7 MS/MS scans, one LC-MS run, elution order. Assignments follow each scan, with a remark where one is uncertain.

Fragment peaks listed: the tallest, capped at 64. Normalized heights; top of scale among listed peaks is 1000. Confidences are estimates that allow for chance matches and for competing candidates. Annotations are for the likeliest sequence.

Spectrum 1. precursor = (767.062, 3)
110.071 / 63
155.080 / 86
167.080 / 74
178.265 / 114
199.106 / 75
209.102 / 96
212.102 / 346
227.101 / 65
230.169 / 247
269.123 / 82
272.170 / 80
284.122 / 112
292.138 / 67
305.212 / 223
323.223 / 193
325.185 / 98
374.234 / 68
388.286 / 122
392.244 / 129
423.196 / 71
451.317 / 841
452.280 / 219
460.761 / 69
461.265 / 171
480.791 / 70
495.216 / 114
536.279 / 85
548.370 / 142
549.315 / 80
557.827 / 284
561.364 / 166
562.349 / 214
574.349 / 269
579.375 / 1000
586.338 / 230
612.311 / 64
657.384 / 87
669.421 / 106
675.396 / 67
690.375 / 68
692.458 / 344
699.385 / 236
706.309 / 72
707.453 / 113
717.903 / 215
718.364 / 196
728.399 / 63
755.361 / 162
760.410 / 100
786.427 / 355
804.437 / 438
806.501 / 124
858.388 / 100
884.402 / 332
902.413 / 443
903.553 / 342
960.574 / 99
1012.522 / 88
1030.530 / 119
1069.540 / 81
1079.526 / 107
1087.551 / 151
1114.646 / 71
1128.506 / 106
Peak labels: 451.317 y1, 579.375 y2, 692.458 y3, 806.501 y4, 903.553 y5, 452.280 y5++, 960.574 y6, 480.791 y6++, 1114.646 y8, 557.827 y8++, 586.338 y9++, 699.385 y11++, 392.244 b1, 902.413 b5, 1128.506 b7, 561.364 y2-H2O, 562.349 y2-NH3, 549.315 y8-NH3++, 690.375 y11-H2O++, 461.265 b2-H3PO4, 574.349 b3-H3PO4, 675.396 b4-H3PO4, 755.361 b4-H2O, 804.437 b5-H3PO4, 884.402 b5-H2O, 1030.530 b7-H3PO4, 1087.551 b8-H3PO4, 155.080 int(GP), 199.106 int(EP-CO), 212.102 int(PN), 227.101 int(EP), 269.123 int(GPN), 284.122 int(PEG), 325.185 int(PNI), 423.196 int(PGGPN), 495.216 int(PEGPGG), 536.279 int(PGGPNI), 305.212 tag ion
Interpretation: [+304.2071]-SS[+79.9663]ITEPEGPGGPNIQK[+304.2071] [probable, 90%]
Mods: a TMTpro tag on the N-terminus, phosphorylation on S2 and a TMTpro tag on K16

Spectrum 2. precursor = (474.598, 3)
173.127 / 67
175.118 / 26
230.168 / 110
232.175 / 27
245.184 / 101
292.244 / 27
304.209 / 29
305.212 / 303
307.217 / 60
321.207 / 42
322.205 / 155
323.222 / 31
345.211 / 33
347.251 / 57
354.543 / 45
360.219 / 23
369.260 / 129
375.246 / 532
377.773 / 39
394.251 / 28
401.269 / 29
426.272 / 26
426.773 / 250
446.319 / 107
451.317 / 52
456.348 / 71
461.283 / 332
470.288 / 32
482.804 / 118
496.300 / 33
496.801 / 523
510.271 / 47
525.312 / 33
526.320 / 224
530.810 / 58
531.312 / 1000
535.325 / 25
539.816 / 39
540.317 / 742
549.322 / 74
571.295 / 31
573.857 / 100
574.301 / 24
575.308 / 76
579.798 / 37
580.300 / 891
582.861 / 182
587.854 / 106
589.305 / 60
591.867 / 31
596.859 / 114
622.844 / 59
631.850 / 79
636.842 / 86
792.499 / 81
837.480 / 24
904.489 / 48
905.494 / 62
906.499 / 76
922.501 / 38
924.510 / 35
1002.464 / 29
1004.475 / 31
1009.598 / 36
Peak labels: 245.184 y2, 369.260 b1++, 426.773 b2++, 510.271 b3++, 589.305 b5++, 461.283 b3-H3PO4++, 496.801 b4-H3PO4++, 540.317 b5-H3PO4++, 580.300 b5-H2O++, 596.859 b6-H3PO4++, 636.842 b6-H2O++, 305.212 tag ion
Interpretation: [+304.2071]-K[+304.2071]DS[+79.9663]ASII [confident, 99%]
Mods: a TMTpro tag on the N-terminus, a TMTpro tag on K1 and phosphorylation on S3

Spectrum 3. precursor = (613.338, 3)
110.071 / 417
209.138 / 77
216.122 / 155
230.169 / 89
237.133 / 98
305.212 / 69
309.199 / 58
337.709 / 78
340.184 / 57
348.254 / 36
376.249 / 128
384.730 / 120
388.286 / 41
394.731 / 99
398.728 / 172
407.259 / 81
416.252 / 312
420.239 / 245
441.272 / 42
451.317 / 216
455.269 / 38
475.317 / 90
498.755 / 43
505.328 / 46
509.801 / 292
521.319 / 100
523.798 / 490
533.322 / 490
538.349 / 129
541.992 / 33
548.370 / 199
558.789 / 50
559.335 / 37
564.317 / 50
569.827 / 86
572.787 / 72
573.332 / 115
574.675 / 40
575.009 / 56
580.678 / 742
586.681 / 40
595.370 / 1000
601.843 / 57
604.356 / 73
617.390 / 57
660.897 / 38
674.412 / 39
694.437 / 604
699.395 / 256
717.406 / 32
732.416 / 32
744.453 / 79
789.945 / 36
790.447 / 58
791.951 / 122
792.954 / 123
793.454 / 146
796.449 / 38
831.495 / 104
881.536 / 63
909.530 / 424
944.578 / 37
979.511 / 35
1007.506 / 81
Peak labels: 451.317 y1, 538.349 y2, 595.370 y3, 694.437 y4, 831.495 y5, 416.252 y5++, 944.578 y6, 521.319 y7++, 420.239 b1, 533.322 b2, 1007.506 b6, 572.787 b7++, 604.356 y9-H3PO4++, 660.897 y10-H3PO4++, 699.395 b4-H3PO4, 796.449 b5-H3PO4, 909.530 b6-H3PO4, 523.798 b7-H3PO4++, 573.332 b8-H3PO4++, 601.843 b9-H3PO4++, 505.328 a2, 979.511 a6, 580.678 precursor-H3PO4+++, 209.138 int(HV-CO), 237.133 int(HV), 110.071 imm(H), 305.212 tag ion
Interpretation: [+304.2071]-DIPS[+79.9663]PLHVGSK[+304.2071] [probable, 95%]
Mods: a TMTpro tag on the N-terminus, phosphorylation on S4 and a TMTpro tag on K11

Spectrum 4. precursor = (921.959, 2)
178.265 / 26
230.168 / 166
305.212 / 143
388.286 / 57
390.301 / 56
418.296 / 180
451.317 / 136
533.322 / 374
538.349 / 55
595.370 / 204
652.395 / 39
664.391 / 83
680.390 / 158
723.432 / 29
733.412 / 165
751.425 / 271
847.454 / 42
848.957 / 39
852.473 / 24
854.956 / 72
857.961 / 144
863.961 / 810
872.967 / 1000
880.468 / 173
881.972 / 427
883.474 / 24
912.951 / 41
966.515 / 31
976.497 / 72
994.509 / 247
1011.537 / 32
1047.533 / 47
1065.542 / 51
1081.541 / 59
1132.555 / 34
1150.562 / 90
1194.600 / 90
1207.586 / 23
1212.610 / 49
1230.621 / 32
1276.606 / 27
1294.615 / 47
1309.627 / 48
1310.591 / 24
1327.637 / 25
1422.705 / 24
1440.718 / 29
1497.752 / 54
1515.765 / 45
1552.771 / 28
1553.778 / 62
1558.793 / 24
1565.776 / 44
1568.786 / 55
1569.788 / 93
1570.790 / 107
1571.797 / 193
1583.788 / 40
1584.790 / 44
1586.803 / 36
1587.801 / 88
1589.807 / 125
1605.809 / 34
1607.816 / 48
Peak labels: 451.317 y1, 538.349 y2, 595.370 y3, 1310.591 y9, 418.296 b1, 533.322 b2, 680.390 b3, 751.425 b4, 880.468 b5, 994.509 b6, 1081.541 b7, 664.391 y4-H3PO4, 1065.542 y8-H3PO4, 1212.610 y9-H3PO4, 1327.637 y10-H3PO4, 733.412 b4-H2O, 976.497 b6-H2O, 1150.562 b8-H3PO4, 1207.586 b9-H3PO4, 1294.615 b10-H3PO4, 390.301 a1, 652.395 a3, 723.432 a4, 852.473 a5, 966.515 a6, 872.967 precursor-H3PO4++, 912.951 precursor-H2O++, 305.212 tag ion
Interpretation: [+304.2071]-LDFAENSS[+79.9663]GSK[+304.2071] [confident, 98%]
Mods: a TMTpro tag on the N-terminus, phosphorylation on S8 and a TMTpro tag on K11

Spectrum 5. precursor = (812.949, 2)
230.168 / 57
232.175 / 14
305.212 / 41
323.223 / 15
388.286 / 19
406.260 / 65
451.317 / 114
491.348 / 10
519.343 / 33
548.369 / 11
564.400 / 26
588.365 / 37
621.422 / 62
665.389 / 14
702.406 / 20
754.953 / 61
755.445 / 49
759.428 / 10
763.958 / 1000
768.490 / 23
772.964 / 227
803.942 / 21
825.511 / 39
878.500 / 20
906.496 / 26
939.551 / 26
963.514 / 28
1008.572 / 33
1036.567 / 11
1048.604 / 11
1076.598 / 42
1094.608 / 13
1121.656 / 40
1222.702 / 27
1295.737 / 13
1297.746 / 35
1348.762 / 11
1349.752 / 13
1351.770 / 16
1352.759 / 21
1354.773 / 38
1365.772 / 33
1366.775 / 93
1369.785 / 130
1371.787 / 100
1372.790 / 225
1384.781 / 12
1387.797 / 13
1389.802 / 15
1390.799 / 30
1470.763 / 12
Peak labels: 451.317 y1, 564.400 y2, 621.422 y3, 768.490 y4, 825.511 y5, 939.551 y6, 406.260 b1, 519.343 b2, 1008.572 y7-H3PO4, 1121.656 y8-H3PO4, 588.365 b3-H3PO4, 702.406 b4-H3PO4, 759.428 b5-H3PO4, 906.496 b6-H3PO4, 963.514 b7-H3PO4, 1076.598 b8-H3PO4, 491.348 a2, 763.958 precursor-H3PO4++, 803.942 precursor-H2O++, 305.212 tag ion
Interpretation: [+304.2071]-TIS[+79.9663]NGFGLK[+304.2071] [confident, 99%]
Mods: a TMTpro tag on the N-terminus, phosphorylation on S3 and a TMTpro tag on K9

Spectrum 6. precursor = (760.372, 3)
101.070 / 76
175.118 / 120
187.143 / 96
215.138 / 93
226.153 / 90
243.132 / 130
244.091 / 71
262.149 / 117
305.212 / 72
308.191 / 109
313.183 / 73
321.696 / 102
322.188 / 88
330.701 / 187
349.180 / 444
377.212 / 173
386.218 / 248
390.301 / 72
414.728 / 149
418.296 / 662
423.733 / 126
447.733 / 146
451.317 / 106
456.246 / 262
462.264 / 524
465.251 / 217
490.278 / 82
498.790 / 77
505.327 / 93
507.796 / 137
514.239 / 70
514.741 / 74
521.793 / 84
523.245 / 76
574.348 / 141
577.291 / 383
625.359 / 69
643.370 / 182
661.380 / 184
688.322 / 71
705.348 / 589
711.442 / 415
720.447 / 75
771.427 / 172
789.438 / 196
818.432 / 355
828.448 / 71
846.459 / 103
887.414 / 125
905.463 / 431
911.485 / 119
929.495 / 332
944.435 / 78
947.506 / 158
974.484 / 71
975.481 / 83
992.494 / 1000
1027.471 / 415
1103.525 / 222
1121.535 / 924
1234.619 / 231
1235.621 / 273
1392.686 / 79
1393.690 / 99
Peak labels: 175.118 y1, 262.149 y2, 349.180 y3, 462.264 y4, 577.291 y5, 705.348 y6, 818.432 y7, 905.463 y8, 992.494 y9, 1121.535 y10, 1234.619 y11, 1392.686 y13, 418.296 b1, 505.327 b2, 887.414 b5, 944.435 b6, 688.322 y6-NH3, 974.484 y9-H2O, 1103.525 y10-H2O, 574.348 b3-H3PO4, 661.380 b4-H3PO4, 789.438 b5-H3PO4, 846.459 b6-H3PO4, 947.506 b7-H3PO4, 1027.471 b7-H2O, 390.301 a1, 187.143 int(TI-CO), 215.138 int(TI), 243.132 int(IE), 244.091 int(QD), 101.070 imm(Q), 305.212 tag ion, 975.481 y9-H2O isotope, 1235.621 y11 isotope, 1393.690 y13 isotope
Interpretation: [+304.2071]-LSS[+79.9663]SQGTIESSLQDISSR [likely, 80%]; [+304.2071]-LSSS[+79.9663]QGTIESSLQDISSR [unlikely, 20%]
The fragments leave the site open.

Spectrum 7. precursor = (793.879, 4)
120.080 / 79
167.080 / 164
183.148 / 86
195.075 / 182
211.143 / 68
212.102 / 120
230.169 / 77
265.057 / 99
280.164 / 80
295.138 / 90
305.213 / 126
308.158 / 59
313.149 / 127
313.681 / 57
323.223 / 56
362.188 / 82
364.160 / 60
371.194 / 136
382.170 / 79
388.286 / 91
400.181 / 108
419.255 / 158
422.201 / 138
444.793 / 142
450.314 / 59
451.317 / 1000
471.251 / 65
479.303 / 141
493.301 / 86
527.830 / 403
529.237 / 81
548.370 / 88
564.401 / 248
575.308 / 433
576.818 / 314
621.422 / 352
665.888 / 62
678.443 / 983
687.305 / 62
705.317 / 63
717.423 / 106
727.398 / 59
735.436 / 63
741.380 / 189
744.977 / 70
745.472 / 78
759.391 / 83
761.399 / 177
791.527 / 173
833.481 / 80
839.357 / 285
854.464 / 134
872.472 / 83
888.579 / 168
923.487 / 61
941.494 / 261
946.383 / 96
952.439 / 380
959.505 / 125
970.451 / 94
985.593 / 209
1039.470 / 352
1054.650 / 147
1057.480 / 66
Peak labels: 451.317 y1, 564.401 y2, 621.422 y3, 678.443 y4, 791.527 y5, 888.579 y6, 444.793 y6++, 576.818 y8++, 419.255 b1, 970.451 b6, 1057.480 b7, 479.303 y7-H3PO4++, 1054.650 y8-H3PO4, 527.830 y8-H3PO4++, 575.308 b3-H3PO4, 759.391 b5-H3PO4, 839.357 b5-H2O, 872.472 b6-H3PO4, 952.439 b6-H2O, 959.505 b7-H3PO4, 1039.470 b7-H2O, 183.148 int(PL-CO), 211.143 int(PL), 212.102 int(PN), 265.057 int(S[+79.9663]P), 295.138 int(PNT-H2O), 313.149 int(PNT), 400.181 int(SPNT), 120.080 imm(F), 305.213 tag ion
Interpretation: [+304.2071]-NSS[+79.9663]PSISPNTSFASDGSPS[+79.9663]PLGGIK[+304.2071] [likely, 80%]; [+304.2071]-NS[+79.9663]SPSISPNTSFASDGSPS[+79.9663]PLGGIK[+304.2071] [unlikely, 15%]
The fragments leave the site open.

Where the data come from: Sample conditions: fraction: 7. The protease here was trypsin. Fragment ions were generated by HCD.